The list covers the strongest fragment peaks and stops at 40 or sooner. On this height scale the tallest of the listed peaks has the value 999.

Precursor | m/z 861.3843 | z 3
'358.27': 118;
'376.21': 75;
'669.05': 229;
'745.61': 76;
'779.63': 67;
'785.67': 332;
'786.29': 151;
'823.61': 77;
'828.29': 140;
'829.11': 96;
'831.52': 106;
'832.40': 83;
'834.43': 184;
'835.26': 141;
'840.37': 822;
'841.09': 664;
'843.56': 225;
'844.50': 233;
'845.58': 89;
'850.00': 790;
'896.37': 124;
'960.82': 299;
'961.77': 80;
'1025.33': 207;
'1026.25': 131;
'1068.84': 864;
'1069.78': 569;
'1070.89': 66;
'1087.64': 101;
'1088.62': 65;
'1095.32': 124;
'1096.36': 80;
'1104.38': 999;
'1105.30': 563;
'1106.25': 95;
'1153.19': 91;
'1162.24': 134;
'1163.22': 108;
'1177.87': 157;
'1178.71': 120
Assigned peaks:
b3-H2O 358.27
b3 376.21
y19³⁺ 785.67
y13²⁺ 831.52
y14²⁺ 896.37
y15²⁺ 960.82
y16²⁺ 1025.33
y17²⁺ 1068.84
y18²⁺ 1104.38
b19-H2O²⁺ 1153.19
b19²⁺ 1162.24
y19²⁺ 1177.87
Rank 1: (fo)-SLM(ox)ASEEEYSTKEDKYEEEIK
Match confidence: outside chance
Not ruled out: S(fo)LM(ox)ASEEEYSTKEDKYEEEIK [outside chance]

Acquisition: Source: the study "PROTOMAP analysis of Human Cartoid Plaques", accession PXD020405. Sample from Homo sapiens. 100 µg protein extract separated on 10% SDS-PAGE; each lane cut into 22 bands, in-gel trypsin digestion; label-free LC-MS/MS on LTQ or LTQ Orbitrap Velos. The sample: material: carotid atherosclerotic plaque tissue; clinical group: carotid atherosclerosis; method: SDS-PAGE in-gel tryptic digest, label-free LC-MS/MS; fraction: gel band 14. The digestion used trypsin. Ions fragmented via CID. Fragment m/z values are accurate only to about 0.5.